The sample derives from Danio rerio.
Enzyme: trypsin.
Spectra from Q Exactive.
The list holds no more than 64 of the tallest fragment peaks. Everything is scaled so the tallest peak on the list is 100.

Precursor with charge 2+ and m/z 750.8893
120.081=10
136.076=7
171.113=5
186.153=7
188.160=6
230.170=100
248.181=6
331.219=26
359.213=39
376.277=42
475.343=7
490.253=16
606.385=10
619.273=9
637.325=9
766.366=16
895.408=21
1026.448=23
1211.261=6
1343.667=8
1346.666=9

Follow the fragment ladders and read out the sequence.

Precursor m/z 750.8893 at 2+ works out to 1499.764 Da neutral mass.

The y ions, taken from the C-terminus, build up from water plus a proton (19.018):
y1 376.277: +357.259 = K(+229.16)
y2 475.343: +99.066 = V
y3 606.385: +131.042 = M
Spacing between the final y ion and MH+: 894.39 = an open gap

b ions read from the N-terminal end; the starting point is a proton (1.007):
b1 359.213: +358.206 = E with the terminal +229.16
b2 490.253: +131.040 = M
b3 637.325: +147.072 = F
b4 766.366: +129.041 = E
b5 895.408: +129.042 = E
b6 1026.448: +131.040 = M
End of the b ladder to MH+ - H2O: 456.31 = a gap that fits K(+229.16) + V (order open)

The peptide that matches is (tmt)-EMFEEMVK(tmt), with a calculated mass of 1499.777 Da.

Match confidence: 99%
Peak assignments: immonium F = 120.081; intact tag = 230.170; a1 = 331.219; b1 = 359.213; y1 = 376.277; y2 = 475.343; b2 = 490.253; y3 = 606.385; b3 = 637.325; b4 = 766.366; b5 = 895.408; b6 = 1026.448